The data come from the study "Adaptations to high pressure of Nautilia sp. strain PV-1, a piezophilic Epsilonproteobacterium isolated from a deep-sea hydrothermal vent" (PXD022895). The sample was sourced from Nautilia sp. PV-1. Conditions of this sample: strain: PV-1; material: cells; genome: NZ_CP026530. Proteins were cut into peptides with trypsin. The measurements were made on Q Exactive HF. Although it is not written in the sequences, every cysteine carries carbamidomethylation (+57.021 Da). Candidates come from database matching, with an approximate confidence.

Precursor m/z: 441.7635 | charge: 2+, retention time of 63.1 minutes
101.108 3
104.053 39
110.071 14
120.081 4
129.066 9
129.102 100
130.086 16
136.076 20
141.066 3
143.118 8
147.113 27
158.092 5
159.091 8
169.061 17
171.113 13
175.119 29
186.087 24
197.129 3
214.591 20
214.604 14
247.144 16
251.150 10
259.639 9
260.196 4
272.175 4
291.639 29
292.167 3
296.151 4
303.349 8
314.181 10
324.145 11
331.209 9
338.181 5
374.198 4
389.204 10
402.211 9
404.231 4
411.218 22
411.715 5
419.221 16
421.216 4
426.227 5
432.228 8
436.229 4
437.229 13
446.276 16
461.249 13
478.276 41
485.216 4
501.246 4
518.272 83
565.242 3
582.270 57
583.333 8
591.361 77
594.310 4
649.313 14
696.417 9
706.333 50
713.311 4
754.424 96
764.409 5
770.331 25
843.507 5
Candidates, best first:
#1 KYIFGVR, probability 0.99
PTMs: none
Formula: C43H67N11O9
Calculated mass: 881.5123 Da
Mass error: +0.1 ppm
Bond coverage: 5 of 6
Order not shown by the fragments: G5-V6
Fragment annotation:
- 101.108: a1
- 120.081: imm(F)
- 136.076: imm(Y)
- 158.092: y1-17
- 175.119: y1
- 292.167: b2
- 314.181: y3-17
- 331.209: y3
- 461.249: y4-17
- 478.276: y4
- 591.361: y5
- 754.424: y6
Another precursor seems to contribute: LGMPM[+15.9949]YR, charge 2, m/z 442.21; its peaks: b2 171.113, y2 338.181, y3 485.216, y4 582.270, y5 713.311, y6 770.331